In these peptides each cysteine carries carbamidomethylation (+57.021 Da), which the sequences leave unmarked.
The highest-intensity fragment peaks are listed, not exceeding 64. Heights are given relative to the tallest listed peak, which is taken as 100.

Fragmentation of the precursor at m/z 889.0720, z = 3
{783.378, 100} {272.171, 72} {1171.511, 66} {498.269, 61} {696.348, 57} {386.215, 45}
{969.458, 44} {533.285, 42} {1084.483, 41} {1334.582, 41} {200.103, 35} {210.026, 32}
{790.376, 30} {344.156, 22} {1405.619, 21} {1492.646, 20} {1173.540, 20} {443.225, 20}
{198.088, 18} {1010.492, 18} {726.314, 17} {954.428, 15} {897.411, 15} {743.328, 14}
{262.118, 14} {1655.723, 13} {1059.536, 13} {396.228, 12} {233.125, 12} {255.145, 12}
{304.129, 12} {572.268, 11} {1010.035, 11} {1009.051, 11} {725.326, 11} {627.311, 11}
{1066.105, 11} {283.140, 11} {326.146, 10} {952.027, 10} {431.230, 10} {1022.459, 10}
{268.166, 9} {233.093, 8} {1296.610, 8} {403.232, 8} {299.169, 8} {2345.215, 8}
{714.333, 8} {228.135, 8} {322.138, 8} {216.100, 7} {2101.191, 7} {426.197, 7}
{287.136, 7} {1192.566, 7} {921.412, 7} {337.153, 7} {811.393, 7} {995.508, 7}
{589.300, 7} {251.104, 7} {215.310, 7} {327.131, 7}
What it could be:
* GSAQVEGNPGLYSAYSDWSYFNPR, 0.99
Chemical formula: C120H165N31O39
Error: +2.3 ppm
Share of listed intensity explained: 73%
Cleavages seen: 18 of 23
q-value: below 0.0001
From protein: Mitochondrial RNA binding complex 1 subunit (LtaPh_3327400, A0A640KWS6)
Location: 623-646
Protein's organism: Leishmania tarentolae
Measured neutral mass: 2664.194 Da
Stretches of unproven order: G1-A3, G7-N8, P9-G10, P23-R24
Fragment annotation: {"y2": 272.171, "y3": 386.215, "y4": 533.285, "y5": 696.348, "y6": 783.378, "y7": 969.458, "y8": 1084.483, "y9": 1171.511, "y10": 1334.582, "y11": 1405.619, "y12": 1492.646, "y13": 1655.723, "b3": 216.100, "b4": 344.156, "b5": 443.225, "b6": 572.268, "b8": 743.328, "b10": 897.411, "b11": 1010.492, "b12": 1173.540, "y2-NH3": 255.145, "b3-H2O": 198.088, "b4-H2O": 326.146, "b4-NH3": 327.131, "b5-NH3": 426.197, "b8-H2O": 725.326, "b8-NH3": 726.314, "int AQ": 200.103, "int QV": 228.135, "int YS-H2O": 233.093, "int YS": 251.104, "int FN": 262.118, "int PGL": 268.166, "int SAQ": 287.136, "int AQV": 299.169, "int YSA-H2O": 304.129, "int YSA": 322.138, "int PGLY": 431.230, "int PGLYSA": 589.300}

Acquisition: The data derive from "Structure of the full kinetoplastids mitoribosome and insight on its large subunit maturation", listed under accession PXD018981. The study's record names Leishmania tarentolae and Trypanosoma cruzi cruzi. Digestion: trypsin. Instrument | Q Exactive.